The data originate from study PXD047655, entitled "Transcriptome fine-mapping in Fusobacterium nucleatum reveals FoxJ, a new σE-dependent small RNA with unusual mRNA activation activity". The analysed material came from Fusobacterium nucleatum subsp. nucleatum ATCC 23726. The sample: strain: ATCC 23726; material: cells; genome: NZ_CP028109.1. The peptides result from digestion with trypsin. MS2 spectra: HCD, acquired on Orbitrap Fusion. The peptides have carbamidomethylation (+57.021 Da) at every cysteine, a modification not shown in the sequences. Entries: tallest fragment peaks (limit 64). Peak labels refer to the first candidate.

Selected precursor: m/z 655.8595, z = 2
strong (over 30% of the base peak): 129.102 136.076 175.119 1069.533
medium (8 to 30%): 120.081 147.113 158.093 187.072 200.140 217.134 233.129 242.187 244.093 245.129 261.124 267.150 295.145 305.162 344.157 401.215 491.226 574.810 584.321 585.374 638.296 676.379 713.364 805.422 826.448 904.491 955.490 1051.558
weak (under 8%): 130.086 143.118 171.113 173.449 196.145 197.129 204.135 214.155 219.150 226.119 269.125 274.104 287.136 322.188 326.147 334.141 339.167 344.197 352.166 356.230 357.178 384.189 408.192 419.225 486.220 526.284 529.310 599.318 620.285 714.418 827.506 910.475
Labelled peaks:
ion	m/z
y1	175.119
y2	322.188
y4	584.321
y5	713.364
y6	826.448
y7	955.490
y8	1069.533
y9(2+)	599.318
b2	242.187
b3	356.230
y1-17	158.093
y2-17	305.162
int NEI-18	339.167
int NEI	357.178
int NEIE	486.220
imm(F)	120.081
imm(Y)	136.076
Proposed sequence: LKNEIEYVFR (prob. 99%)
Modifications: none
Molecular formula: C61H95N15O17
Precursor mass error: +1.1 ppm
Backbone bonds with an ion: 8 of 9
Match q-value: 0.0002
Species: Fusobacterium nucleatum
Precursor neutral mass: 1309.704 Da